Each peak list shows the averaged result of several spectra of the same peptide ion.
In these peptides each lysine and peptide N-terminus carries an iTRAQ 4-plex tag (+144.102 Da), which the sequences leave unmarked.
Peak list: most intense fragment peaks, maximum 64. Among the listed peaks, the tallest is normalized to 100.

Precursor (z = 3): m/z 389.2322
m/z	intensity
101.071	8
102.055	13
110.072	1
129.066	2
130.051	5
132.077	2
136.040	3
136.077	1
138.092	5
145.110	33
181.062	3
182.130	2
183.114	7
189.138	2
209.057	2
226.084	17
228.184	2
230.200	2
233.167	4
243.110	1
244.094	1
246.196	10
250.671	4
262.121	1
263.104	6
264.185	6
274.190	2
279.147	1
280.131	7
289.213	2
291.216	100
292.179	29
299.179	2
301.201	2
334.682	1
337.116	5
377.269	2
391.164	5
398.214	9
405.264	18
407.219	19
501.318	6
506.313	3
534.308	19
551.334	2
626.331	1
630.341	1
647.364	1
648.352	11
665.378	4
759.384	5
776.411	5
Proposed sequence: FLENQVK (near certain, 99%)
PTMs: only the fixed ones
Formula: C48[13C]6H88N12[15N]2O14
Theoretical neutral mass: 1164.6746 Da
Annotated peaks:
imm Q 101.071
imm E 102.055
intact tag 145.110
internal EN-18 226.084
internal NQ 243.110
internal EN 244.094
a(1) 264.185
y(1)-17 274.190
y(1) 291.216
b(1) 292.179
a(2) 377.269
b(2) 405.264
y(3)-17 501.318
a(3) 506.313
b(3) 534.308
b(4)-18 630.341
b(4) 648.352
b(5)-17 759.384
b(5) 776.411

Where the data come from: Species of origin: Plasmodium falciparum. Peptide fragmentation: HCD.